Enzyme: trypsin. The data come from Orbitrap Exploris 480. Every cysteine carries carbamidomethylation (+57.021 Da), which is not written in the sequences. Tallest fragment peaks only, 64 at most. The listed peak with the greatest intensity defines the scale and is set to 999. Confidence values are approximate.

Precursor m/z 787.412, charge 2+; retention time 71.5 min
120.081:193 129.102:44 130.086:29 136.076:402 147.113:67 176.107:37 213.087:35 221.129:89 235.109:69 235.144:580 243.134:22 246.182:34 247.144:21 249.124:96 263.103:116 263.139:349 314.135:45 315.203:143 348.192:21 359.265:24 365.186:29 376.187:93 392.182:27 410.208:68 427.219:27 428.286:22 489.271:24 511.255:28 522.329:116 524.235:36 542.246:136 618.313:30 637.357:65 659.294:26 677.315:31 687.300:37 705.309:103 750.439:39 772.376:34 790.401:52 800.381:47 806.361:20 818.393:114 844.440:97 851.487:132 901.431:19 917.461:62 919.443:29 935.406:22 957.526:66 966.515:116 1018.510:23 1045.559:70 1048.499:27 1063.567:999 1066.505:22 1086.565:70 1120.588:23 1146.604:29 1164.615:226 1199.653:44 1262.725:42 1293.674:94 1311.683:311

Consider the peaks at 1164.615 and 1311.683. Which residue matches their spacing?
The observed gap, 147.068, agrees with the residue mass of phenylalanine (F), 147.068.

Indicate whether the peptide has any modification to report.
None to report.

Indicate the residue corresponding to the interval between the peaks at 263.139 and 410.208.
A gap of 147.069 fits phenylalanine (F), residue mass 147.068.

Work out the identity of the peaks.
1063.567 y(9) | 235.144 a(2) | 136.076 Y immonium | 263.139 b(2) | 1311.683 y(11) | 1164.615 y(10) | 120.081 F immonium | 542.246 internal PDTLD | 851.487 y(7) | 966.515 y(8) | 522.329 y(4) | 705.309 internal PDTLDY | 249.124 internal FT | 1293.674 y(11)-18 | 221.129 internal FT-28 | 1045.559 y(9)-18 | 410.208 b(3) | 147.113 y(1) | 637.357 y(5) | 314.135 internal TPD | 129.102 y(1)-18 | 750.439 y(6) | 213.087 internal PD | 246.182 y(2) | 130.086 y(1)-17 | 1146.604 y(10)-18 | 511.255 b(4) | 427.219 internal PDTL | 392.182 internal LDY | 359.265 y(3) | 348.192 internal VFT | 247.144 internal VF

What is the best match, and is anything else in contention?
YVFTPDTLDYLVK [0.99]

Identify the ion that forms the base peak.
It is y(9) at m/z 1063.567: the last 9 residues (PDTLDYLVK), charge 1+.

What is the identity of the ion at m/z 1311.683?
m/z 1311.683 is due to y(11), that is, the last 11 residues (FTPDTLDYLVK), charge 1+.

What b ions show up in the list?
b2, b3 and b4.

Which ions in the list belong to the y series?
y1, y2, y3, y4, y5, y6, y7, y8, y9, y10 and y11.